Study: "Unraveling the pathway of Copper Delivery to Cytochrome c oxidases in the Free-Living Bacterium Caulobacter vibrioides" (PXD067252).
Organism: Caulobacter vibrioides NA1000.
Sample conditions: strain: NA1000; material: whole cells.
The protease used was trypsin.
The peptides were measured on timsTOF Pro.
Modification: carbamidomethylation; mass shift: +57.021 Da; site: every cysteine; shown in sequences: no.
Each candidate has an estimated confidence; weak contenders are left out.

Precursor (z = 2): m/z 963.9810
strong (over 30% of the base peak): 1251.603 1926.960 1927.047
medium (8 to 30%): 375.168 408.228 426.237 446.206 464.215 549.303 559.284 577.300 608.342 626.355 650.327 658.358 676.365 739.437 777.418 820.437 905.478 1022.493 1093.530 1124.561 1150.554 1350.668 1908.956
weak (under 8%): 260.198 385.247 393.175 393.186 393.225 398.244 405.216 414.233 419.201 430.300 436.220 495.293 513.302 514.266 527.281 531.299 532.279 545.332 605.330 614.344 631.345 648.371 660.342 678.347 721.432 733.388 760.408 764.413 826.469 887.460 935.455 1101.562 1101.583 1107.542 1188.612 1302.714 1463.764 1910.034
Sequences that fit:
- YGATALVTGASDGIGEAFAR, probability 0.99
Formula: C84H131N23O29
Calculated mass: 1925.9483 Da
Mass error: -0.4 ppm
Explained intensity: 59%
Taxon: Caulobacter vibrioides
Observed mass: 1925.947 Da
Annotated peaks:
375.17 → b4-H2O
385.25 → int(TALV)
393.18 → b4
393.23 → y3
436.22 → a5
446.21 → b5-H2O
464.22 → b5
549.30 → a6
559.28 → b6-H2O
577.30 → b6
648.37 → a7
650.33 → y6
658.36 → b7-H2O
676.37 → b7
777.42 → b8
820.44 → y8
887.46 → b10-H2O
905.48 → b10
935.46 → y9
1022.49 → y10
1093.53 → y11
1107.54 → b12
1150.55 → y12
1251.60 → y13
1350.67 → y14
1463.76 → y15
1926.96 → p
Further peaks fit a co-eluting peptide: APASVTVISGQEIEDGLIK, 2+, precursor 964.02. Ions: y2 260.20, b5 426.24, y4 430.30, b6 527.28, y5 545.33, b7 626.36, b8 739.44, b9 826.47, y10 1101.58, y11 1188.61